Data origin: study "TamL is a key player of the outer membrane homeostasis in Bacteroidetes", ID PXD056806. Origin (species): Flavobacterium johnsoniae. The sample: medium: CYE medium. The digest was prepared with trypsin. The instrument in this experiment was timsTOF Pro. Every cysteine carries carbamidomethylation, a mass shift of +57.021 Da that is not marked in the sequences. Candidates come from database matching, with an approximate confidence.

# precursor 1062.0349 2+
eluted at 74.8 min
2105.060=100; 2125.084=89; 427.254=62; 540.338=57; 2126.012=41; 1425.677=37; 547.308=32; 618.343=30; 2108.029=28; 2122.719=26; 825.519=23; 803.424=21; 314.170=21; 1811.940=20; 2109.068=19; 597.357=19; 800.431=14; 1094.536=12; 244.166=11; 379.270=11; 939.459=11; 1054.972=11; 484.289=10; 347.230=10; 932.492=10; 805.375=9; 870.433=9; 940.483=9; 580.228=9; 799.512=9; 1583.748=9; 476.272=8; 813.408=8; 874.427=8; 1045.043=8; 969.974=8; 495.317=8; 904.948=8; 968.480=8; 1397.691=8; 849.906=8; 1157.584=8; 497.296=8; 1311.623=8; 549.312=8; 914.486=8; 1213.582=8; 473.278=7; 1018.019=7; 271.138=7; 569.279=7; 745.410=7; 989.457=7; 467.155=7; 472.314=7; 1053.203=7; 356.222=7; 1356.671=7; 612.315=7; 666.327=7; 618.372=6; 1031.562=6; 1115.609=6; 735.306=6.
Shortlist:
- ALELIGTNTNEYWAAESLK (very high)
Chemical formula: C95H147N23O32
Theoretical neutral mass: 2122.0582 Da
Error: -1.4 ppm
Matched intensity: 30%
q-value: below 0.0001
Precursor neutral mass: 2122.055 Da
Order not shown by the fragments: A1-L2, T9-W13, S17-K19
Assigned peaks:
m/z 347.23: y3 +SLK
m/z 476.27: y4 +E
m/z 547.31: y5 +A
m/z 618.34: y6 +A
m/z 1311.62: y11
m/z 1425.68: y12 +N
m/z 1583.75: y14 +GT
m/z 969.97: y17++ +ELI
m/z 314.17: b3 +ALE
m/z 427.25: b4 +L
m/z 540.34: b5 +I
m/z 597.36: b6 +G
m/z 1018.02: y18-NH3++